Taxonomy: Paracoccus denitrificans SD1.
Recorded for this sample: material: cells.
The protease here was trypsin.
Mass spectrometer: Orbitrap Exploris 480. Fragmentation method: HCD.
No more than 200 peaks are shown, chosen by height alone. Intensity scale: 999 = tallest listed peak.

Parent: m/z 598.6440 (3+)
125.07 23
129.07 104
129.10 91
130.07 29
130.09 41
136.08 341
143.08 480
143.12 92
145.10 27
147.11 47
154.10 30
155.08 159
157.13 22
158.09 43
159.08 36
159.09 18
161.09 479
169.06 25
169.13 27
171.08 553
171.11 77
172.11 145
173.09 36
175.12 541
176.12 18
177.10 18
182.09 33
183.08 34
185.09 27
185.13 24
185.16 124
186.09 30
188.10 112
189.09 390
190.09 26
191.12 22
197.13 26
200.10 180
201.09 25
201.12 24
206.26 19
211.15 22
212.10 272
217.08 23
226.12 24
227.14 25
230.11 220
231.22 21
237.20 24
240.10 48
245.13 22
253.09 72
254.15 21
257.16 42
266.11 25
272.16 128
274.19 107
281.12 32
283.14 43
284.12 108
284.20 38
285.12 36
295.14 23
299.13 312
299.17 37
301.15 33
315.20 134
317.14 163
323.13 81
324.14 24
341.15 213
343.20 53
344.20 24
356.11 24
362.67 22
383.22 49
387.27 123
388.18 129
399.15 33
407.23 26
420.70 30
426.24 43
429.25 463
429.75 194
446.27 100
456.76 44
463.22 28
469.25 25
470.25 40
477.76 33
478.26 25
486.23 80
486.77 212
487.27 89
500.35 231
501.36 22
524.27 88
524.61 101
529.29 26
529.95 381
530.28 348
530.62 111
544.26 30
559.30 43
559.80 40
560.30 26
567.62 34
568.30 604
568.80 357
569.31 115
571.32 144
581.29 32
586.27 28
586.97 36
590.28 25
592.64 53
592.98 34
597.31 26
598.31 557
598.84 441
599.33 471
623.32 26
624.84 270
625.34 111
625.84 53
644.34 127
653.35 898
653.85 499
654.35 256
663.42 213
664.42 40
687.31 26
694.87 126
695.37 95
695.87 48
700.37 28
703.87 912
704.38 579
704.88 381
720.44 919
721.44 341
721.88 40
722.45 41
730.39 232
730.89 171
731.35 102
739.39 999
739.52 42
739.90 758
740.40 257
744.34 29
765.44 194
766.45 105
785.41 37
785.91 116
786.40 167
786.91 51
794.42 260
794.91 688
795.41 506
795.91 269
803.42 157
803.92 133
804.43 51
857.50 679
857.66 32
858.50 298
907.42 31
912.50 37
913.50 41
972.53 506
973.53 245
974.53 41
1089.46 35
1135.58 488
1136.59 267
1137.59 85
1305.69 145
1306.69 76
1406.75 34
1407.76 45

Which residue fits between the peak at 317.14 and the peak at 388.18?
Spacing 71.04 -> alanine (A), residue mass 71.04.

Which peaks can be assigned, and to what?
m/z 175.12: y1 +R
m/z 274.19: y2 +V
m/z 387.27: y3 +L
m/z 500.35: y4 +L
m/z 663.42: y5 +Y
m/z 720.44: y6 +G
m/z 857.50: y7 +H
m/z 429.25: y7++
m/z 972.53: y8 +D
m/z 486.77: y8++
m/z 1135.58: y9 +Y
m/z 568.30: y9++
m/z 624.84: y10++ +L
m/z 1305.69: y11 +G
m/z 653.35: y11++
m/z 1406.75: y12 +T
m/z 703.87: y12++
m/z 739.39: y13++ +A
m/z 803.42: y14++ +Q
m/z 189.09: b2 +ST
m/z 317.14: b3 +Q
m/z 388.18: b4 +A
m/z 158.09: y1-NH3
m/z 257.16: y2-NH3
m/z 477.76: y8-H2O++
m/z 559.30: y9-H2O++
m/z 644.34: y11-H2O++
m/z 694.87: y12-H2O++
m/z 730.39: y13-H2O++
m/z 794.42: y14-H2O++
m/z 794.91: y14-NH3++
m/z 171.08: b2-H2O
m/z 299.13: b3-H2O
m/z 161.09: a2
m/z 592.64: parent-H2O+++
m/z 143.12: int(GL-CO)
m/z 145.10: int(AT-CO)
m/z 155.08: int(AT-H2O)
m/z 159.08: int(TG)
m/z 171.11: int(GL)
m/z 172.11: int(QA-CO)
m/z 173.09: int(AT)
m/z 200.10: int(QA)
m/z 212.10: int(TQ-H2O)
m/z 230.11: int(TQ)
m/z 253.09: int(DH)
m/z 254.15: int(TGL-H2O)
m/z 272.16: int(TGL)
m/z 343.20: int(ATGL)
m/z 136.08: immonium Y
m/z 176.12: y1 13C
m/z 190.09: b2 13C
m/z 344.20: int(ATGL) 13C
m/z 429.75: y7++ 13C
m/z 478.26: y8-H2O++ 13C
m/z 487.27: y8++ 13C
m/z 559.80: y9-H2O++ 13C
m/z 560.30: y9-H2O++ 13C2
m/z 568.80: y9++ 13C
m/z 569.31: y9++ 13C2
m/z 592.98: parent-H2O+++ 13C
m/z 625.34: y10++ 13C
m/z 625.84: y10++ 13C2
m/z 653.85: y11++ 13C
m/z 654.35: y11++ 13C2
m/z 664.42: y5 13C
m/z 695.37: y12-H2O++ 13C
m/z 695.87: y12-H2O++ 13C2
m/z 704.38: y12++ 13C
m/z 704.88: y12++ 13C2
m/z 721.44: y6 13C
m/z 722.45: y6 13C2
m/z 730.89: y13-H2O++ 13C
m/z 739.90: y13++ 13C
m/z 740.40: y13++ 13C2
m/z 795.41: y14-NH3++ 13C
m/z 795.91: y14-NH3++ 13C2
m/z 803.92: y14++ 13C
m/z 804.43: y14++ 13C2
m/z 858.50: y7 13C
m/z 973.53: y8 13C
m/z 974.53: y8 13C2
m/z 1136.59: y9 13C
m/z 1137.59: y9 13C2
m/z 1306.69: y11 13C
m/z 1407.76: y12 13C

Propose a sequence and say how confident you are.
STQATGLYDHGYLLVR 99%

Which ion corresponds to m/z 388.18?
The peak at m/z 388.18 is b4: the first 4 residues (STQA), charge 1+.

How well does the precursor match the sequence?
Compared with the calculated m/z (598.6442), the error amounts to -0.3 ppm.